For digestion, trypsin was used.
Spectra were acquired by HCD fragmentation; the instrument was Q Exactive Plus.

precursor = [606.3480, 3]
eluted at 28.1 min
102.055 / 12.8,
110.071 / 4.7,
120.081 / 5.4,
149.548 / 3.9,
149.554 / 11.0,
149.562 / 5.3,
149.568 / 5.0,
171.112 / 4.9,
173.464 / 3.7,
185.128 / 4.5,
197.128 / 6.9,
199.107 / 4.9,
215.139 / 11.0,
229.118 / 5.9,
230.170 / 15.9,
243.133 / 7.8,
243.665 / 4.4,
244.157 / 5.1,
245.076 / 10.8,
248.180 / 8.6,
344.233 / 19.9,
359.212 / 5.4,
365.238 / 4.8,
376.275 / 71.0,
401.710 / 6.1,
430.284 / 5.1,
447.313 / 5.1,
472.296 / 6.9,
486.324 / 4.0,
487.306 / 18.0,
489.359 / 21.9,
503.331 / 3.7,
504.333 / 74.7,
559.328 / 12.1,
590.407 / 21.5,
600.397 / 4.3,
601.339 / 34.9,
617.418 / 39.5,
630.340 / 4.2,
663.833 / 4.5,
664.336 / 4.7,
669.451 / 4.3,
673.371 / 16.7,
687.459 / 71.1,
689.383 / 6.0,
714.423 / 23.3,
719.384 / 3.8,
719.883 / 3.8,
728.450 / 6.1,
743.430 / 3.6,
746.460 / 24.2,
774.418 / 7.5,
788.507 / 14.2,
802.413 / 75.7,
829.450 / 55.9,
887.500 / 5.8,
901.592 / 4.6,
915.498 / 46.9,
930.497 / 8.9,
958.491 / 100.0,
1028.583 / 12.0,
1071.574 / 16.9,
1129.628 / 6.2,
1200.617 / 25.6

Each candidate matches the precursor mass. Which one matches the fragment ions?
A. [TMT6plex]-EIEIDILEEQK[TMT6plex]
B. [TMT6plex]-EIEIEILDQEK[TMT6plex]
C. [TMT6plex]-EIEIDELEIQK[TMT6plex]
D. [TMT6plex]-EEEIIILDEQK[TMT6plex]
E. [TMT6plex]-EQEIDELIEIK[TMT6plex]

Option: C; peptide: [TMT6plex]-EIEIDELEIQK[TMT6plex].

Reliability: 0.99
Interpreted peaks: 958.491 b6, 504.333 y2, 376.275 y1, 829.450 b5, 617.418 y3, 601.339 b3, 1200.617 b8, 746.460 y4, 714.423 b4, 487.306 y2-17, 1071.574 b7, 673.371 y9^2, 230.170 intact tag, 102.055 Imm-E, 215.139 int IE-28, 245.076 int DE, 930.497 a6, 243.133 int IE, 472.296 b2, 728.450 y4-18, 229.118 int ID, 359.212 b1, 244.157 y2-17^2, 600.397 y3-17, 486.324 y2-18